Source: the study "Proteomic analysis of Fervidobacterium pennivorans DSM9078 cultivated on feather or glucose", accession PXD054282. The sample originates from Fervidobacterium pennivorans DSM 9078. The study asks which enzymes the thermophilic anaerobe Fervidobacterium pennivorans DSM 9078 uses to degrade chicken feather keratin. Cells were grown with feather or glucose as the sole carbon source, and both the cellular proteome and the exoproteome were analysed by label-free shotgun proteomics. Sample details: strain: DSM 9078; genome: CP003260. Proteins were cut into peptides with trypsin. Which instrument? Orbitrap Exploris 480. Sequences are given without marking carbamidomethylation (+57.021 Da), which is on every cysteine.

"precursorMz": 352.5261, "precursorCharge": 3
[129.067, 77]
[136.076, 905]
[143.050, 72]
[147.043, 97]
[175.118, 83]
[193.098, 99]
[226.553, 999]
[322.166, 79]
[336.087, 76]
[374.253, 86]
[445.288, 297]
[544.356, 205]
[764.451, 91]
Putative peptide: YGAGYVAAKR, 99%
PTMs: none
Chemical formula: C48H74N14O13
Monoisotopic mass: 1054.5560 Da
Intensity explained: 58%
Bond coverage: 5 of 9
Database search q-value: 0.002
Protein match: GTPase (Ferpe_0985, H9UC52)
Protein positions: 334-343
Precursor neutral mass: 1054.556 Da
Fragment matches:
- 175.118: y1
- 374.253: y3
- 445.288: y4
- 544.356: y5
- 764.451: y7
- 193.098: a2
- 129.067: internal GA
- 136.076: Imm-Y